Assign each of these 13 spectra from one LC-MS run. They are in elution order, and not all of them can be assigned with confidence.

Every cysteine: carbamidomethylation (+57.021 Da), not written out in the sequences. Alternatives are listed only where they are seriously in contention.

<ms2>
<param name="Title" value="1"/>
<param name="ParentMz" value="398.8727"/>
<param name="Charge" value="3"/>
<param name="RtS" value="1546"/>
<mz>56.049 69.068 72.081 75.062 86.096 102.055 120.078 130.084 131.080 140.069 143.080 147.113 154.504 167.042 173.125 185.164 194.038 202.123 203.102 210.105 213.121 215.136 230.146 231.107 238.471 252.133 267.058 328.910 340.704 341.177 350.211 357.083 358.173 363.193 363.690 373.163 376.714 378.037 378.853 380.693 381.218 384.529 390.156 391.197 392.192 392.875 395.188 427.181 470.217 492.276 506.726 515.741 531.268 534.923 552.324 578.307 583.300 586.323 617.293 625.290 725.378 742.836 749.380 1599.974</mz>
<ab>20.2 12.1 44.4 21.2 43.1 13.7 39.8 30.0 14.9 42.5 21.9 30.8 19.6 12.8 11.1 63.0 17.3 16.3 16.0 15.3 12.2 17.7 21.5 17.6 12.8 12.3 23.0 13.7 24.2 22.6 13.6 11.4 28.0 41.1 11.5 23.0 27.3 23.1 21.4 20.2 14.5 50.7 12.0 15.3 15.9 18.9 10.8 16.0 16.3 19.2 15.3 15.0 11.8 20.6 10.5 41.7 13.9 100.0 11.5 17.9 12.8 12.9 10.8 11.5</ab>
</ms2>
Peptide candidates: no reliable match
Precursor neutral mass: 1193.596 Da

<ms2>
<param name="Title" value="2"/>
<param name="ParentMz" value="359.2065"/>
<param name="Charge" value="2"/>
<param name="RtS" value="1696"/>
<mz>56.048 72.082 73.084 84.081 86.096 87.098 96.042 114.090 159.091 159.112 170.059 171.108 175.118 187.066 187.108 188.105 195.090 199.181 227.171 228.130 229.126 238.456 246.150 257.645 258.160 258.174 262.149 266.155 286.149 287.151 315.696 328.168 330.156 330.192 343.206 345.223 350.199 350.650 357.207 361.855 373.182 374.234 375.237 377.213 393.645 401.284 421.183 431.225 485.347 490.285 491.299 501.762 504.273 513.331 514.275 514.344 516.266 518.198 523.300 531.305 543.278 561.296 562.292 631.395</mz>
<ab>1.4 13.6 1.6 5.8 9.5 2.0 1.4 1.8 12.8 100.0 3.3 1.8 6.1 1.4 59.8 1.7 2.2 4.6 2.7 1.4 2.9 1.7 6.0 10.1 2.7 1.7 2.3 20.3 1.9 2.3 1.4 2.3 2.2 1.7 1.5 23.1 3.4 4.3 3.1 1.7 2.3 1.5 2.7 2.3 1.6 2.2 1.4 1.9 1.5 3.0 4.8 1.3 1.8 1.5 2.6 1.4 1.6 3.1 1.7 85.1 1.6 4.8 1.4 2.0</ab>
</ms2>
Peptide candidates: unidentified
Precursor neutral mass: 716.398 Da

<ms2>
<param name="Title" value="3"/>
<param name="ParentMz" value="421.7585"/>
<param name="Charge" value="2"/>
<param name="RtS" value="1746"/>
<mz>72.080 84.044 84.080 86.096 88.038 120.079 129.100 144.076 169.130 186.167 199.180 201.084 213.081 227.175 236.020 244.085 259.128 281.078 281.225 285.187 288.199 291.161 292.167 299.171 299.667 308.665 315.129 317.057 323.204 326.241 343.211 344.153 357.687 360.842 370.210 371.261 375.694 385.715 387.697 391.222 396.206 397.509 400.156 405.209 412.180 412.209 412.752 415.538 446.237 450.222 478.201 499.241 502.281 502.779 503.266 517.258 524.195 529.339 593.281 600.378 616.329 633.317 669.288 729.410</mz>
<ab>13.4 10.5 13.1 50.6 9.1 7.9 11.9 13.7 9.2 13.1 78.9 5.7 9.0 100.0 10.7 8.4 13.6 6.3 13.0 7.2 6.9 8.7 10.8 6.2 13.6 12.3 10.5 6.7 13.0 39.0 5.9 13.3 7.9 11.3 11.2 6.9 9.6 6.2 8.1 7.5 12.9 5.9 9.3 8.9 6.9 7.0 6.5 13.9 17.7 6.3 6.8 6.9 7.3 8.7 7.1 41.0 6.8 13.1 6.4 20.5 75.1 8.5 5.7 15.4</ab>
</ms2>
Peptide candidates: no reliable match
Precursor neutral mass: 841.502 Da

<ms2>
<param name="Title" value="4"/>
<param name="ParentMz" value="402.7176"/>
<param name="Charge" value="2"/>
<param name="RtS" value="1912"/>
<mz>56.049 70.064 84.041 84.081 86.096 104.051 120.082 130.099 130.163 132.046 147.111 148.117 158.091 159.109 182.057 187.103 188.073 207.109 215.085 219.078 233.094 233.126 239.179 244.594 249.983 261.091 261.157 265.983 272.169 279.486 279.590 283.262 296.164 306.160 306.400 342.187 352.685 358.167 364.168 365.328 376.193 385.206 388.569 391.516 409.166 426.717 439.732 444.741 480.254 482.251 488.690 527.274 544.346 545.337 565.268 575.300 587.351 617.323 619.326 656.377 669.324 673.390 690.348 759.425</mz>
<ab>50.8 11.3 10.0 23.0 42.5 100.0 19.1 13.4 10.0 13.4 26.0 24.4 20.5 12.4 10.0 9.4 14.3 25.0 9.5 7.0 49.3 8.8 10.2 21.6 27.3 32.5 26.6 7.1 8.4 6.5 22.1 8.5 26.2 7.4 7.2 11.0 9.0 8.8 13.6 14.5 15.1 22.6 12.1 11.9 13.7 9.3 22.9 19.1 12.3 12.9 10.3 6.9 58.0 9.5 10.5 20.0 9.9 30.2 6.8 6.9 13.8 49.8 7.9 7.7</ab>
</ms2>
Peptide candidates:
#1 MEGLLNK	40%
#2 other	60%
Precursor neutral mass: 803.421 Da
Ions assigned:
m/z 84.081: Imm-K-NH3
m/z 86.096: Imm-L/I
m/z 104.051: Imm-M
m/z 147.111: y1
m/z 233.094: a2
m/z 261.091: b2
m/z 261.157: y2
m/z 544.346: y5
m/z 673.390: y6

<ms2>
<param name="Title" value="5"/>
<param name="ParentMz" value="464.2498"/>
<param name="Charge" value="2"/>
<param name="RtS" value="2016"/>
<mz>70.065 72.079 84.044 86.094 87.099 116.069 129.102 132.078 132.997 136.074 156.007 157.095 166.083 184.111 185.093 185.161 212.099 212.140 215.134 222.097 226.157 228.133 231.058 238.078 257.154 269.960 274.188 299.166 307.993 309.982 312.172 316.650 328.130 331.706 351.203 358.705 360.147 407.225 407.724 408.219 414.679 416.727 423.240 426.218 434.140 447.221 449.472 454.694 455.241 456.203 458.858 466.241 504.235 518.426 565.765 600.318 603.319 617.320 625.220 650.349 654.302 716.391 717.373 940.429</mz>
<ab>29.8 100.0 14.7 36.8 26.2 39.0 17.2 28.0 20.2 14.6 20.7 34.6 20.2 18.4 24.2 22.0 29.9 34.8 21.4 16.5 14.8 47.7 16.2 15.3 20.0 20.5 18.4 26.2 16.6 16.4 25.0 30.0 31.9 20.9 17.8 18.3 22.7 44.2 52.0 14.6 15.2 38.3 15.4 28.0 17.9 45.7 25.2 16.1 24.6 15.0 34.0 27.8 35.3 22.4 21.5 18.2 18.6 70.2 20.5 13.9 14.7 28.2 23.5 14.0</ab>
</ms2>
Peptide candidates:
#1 NPVLDDVR	65%
#2 other	35%
Precursor neutral mass: 926.485 Da
Ions assigned:
m/z 70.065: Imm-P
m/z 72.079: Imm-V
m/z 86.094: Imm-L/I
m/z 184.111: a2
m/z 212.099: b2
m/z 274.188: y2
m/z 358.705: y6++
m/z 407.225: y7++
m/z 455.241: precursor-H2O++
m/z 504.235: y4
m/z 617.320: y5
m/z 654.302: b6
m/z 716.391: y6

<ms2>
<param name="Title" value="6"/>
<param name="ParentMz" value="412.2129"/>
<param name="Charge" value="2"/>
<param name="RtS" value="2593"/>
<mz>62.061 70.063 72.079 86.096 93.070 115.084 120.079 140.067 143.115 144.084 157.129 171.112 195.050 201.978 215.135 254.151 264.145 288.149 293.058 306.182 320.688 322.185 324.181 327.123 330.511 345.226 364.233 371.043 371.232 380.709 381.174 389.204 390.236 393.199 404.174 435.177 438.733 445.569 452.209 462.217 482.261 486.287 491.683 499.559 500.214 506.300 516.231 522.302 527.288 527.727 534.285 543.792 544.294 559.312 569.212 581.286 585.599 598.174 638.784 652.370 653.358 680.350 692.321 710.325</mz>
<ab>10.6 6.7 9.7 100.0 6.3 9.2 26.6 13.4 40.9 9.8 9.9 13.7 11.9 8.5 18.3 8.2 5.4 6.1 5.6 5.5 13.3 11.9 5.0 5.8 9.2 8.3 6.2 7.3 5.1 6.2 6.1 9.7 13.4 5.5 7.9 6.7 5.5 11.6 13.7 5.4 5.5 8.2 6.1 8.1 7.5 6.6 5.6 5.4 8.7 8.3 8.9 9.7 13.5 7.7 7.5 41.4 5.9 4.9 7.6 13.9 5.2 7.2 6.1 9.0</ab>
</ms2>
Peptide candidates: unidentified
Precursor neutral mass: 822.411 Da

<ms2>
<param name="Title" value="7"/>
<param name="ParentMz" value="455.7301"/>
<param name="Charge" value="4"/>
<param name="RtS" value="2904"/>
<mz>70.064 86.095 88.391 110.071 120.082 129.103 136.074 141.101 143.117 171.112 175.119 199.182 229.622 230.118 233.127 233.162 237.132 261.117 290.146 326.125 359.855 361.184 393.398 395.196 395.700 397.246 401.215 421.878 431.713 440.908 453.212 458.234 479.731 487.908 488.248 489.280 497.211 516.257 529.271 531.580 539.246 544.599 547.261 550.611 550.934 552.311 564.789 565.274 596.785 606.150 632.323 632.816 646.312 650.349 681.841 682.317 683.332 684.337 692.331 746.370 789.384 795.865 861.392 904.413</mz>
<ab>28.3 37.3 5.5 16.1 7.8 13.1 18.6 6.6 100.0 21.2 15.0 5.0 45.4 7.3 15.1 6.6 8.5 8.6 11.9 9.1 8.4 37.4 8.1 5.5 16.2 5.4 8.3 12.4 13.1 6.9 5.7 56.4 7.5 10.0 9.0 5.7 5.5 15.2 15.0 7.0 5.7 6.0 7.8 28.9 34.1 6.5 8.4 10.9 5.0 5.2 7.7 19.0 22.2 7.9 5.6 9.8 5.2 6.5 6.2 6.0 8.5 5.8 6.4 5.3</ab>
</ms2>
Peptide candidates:
#1 GLGMHVIAHDPYAPADR	70%
#2 GLGMHIVAHDPYAPADR	15%
Precursor neutral mass: 1818.891 Da
Ions assigned, taking the likeliest candidate:
m/z 70.064: Imm-P
m/z 86.095: Imm-L/I
m/z 110.071: Imm-H
m/z 136.074: Imm-Y
m/z 143.117: a2
m/z 171.112: b2
m/z 175.119: y1
m/z 229.622: y4++
m/z 237.132: internal-HV
m/z 290.146: y2
m/z 326.125: internal-GMH
m/z 361.184: y3
m/z 395.196: y7++
m/z 458.234: y4
m/z 487.908: y13+++
m/z 516.257: b10++
m/z 529.271: y5
m/z 550.611: y15+++
m/z 564.789: b11++
m/z 646.312: b12++
m/z 681.841: b13++
m/z 692.331: y6
m/z 789.384: y7
m/z 904.413: y8

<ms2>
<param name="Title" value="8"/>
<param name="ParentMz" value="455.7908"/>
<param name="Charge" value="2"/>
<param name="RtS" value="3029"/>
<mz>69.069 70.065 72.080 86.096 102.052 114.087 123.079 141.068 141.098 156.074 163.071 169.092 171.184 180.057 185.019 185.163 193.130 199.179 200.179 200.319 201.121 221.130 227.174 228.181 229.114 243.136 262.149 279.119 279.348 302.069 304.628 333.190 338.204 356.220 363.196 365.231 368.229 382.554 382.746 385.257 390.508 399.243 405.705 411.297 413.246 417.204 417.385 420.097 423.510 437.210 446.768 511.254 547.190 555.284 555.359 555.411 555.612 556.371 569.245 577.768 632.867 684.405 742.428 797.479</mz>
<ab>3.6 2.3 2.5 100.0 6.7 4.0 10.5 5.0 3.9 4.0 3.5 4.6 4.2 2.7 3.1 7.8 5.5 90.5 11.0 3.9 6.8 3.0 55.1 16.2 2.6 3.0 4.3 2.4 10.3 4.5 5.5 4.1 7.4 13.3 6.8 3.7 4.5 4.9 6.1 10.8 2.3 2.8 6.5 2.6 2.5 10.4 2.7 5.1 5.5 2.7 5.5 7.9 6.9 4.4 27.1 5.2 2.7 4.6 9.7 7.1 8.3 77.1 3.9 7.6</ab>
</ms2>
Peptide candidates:
#1 IIEVAPIR	25%
#2 other	75%
Precursor neutral mass: 909.567 Da
Ions assigned:
m/z 70.065: Imm-P
m/z 72.080: Imm-V
m/z 86.096: Imm-L/I
m/z 199.179: a2
m/z 227.174: b2
m/z 338.204: b3-H2O
m/z 356.220: b3
m/z 368.229: y3-NH3
m/z 385.257: y3
m/z 399.243: y7++
m/z 555.359: y5
m/z 684.405: y6
m/z 797.479: y7

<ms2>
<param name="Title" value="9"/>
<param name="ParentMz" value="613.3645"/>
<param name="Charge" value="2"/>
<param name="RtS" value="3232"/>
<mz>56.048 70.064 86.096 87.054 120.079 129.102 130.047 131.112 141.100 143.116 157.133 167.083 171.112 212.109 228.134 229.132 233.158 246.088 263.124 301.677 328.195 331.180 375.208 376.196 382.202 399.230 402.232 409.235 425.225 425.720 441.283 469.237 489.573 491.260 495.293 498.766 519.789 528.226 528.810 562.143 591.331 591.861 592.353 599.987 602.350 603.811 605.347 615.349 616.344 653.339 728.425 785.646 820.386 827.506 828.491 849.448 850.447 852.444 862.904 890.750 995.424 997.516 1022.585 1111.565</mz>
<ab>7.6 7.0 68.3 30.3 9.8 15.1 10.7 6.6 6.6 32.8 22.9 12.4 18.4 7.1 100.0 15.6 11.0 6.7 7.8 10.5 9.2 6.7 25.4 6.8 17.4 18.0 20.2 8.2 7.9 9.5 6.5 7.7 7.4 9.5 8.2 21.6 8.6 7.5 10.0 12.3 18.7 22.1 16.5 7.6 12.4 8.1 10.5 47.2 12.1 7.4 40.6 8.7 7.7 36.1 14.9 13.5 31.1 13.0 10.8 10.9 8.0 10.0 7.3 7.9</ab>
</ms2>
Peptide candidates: unidentified
Precursor neutral mass: 1224.714 Da

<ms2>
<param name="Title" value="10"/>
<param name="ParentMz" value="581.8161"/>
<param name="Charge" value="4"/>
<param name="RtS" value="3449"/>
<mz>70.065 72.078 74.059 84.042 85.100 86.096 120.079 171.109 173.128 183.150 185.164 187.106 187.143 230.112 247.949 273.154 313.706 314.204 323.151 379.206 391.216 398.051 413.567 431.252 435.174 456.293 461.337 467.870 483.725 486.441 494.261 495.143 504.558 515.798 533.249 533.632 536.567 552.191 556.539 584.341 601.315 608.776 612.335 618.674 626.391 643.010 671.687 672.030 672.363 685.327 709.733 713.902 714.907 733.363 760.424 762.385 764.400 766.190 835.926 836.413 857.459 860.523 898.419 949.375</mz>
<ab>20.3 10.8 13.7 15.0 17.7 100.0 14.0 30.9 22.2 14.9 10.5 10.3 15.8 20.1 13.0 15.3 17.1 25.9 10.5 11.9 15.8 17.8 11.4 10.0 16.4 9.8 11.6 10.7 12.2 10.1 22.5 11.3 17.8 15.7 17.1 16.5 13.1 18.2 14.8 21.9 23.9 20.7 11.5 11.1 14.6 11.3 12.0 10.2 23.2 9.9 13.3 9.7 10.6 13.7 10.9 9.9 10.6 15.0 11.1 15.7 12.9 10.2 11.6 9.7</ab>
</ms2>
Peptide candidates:
#1 TPISGGVQSATSAHGLPHPALAVR	35%
#2 other	65%
Precursor neutral mass: 2323.235 Da
Ions assigned:
m/z 70.065: Imm-P
m/z 72.078: Imm-V
m/z 74.059: a1
m/z 86.096: Imm-L/I
m/z 313.706: y6++
m/z 379.206: internal-AHGL
m/z 584.341: y11++
m/z 612.335: b7
m/z 626.391: y6
m/z 671.687: y21+++
m/z 713.902: y14++
m/z 860.523: y8

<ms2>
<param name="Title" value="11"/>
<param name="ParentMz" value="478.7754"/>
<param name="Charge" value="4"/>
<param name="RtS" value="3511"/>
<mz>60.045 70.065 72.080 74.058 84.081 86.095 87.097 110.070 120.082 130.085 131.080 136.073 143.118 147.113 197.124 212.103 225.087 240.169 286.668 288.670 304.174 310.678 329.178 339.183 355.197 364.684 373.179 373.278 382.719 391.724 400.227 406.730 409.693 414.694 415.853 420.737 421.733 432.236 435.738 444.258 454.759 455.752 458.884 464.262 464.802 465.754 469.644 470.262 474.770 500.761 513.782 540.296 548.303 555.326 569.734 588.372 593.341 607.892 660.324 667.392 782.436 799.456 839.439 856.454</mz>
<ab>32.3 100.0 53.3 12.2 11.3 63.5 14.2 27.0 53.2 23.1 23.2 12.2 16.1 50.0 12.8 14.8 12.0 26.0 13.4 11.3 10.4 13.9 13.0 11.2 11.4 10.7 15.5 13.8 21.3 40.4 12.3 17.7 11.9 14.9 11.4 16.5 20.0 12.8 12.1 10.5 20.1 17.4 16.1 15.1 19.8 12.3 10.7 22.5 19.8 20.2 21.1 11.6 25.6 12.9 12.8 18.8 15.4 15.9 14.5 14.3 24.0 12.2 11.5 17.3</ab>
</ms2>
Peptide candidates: unknown
Precursor neutral mass: 1911.072 Da

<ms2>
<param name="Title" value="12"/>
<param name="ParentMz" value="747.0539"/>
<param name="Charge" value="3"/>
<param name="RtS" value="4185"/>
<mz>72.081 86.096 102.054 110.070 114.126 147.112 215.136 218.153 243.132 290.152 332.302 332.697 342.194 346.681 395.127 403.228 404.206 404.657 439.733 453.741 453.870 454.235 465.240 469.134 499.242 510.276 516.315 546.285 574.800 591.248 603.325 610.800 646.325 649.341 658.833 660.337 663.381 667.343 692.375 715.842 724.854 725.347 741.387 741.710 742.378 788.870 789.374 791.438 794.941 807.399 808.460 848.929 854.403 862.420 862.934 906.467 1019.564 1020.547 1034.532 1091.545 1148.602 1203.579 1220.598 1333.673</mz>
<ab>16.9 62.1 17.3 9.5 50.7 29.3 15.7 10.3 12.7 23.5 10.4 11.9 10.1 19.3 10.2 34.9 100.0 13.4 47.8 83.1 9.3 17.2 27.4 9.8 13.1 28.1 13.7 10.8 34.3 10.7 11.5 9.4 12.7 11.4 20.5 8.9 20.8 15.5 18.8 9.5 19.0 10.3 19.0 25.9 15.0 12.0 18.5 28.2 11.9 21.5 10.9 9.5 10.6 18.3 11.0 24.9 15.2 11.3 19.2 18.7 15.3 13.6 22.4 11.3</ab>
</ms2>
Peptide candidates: none found
Precursor neutral mass: 2238.140 Da

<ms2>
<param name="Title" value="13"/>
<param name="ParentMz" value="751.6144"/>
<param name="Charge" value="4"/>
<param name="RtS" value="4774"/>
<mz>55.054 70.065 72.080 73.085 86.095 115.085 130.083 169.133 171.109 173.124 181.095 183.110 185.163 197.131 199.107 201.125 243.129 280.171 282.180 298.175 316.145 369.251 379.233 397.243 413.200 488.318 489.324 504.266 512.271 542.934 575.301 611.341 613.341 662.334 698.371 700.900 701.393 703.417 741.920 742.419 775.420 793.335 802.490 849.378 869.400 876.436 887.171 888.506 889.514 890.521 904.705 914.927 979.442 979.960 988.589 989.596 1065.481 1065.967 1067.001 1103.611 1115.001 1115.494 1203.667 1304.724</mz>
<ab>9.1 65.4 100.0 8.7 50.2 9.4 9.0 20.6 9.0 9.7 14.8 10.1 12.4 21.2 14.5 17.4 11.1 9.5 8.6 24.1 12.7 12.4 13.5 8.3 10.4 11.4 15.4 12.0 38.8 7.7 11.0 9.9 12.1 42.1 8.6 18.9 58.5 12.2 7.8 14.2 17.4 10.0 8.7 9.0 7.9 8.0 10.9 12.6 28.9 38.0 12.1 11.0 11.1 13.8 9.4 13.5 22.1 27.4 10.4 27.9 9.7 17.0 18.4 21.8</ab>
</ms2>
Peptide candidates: no confident match
Precursor neutral mass: 3002.428 Da

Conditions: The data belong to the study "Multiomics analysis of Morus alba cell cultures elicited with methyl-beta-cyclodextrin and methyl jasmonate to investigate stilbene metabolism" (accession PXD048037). The origin of the sample is Morus alba. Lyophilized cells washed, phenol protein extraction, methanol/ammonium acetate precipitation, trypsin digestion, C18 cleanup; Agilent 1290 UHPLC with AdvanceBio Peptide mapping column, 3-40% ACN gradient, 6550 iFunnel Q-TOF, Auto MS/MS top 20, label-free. Conditions of this sample: material: suspension culture cells; extract: total protein, phenol extraction, tryptic digest. Digestion: trypsin. Precursors were fragmented using CID; instrument: 6550 iFunnel Q-TOF LC/MS.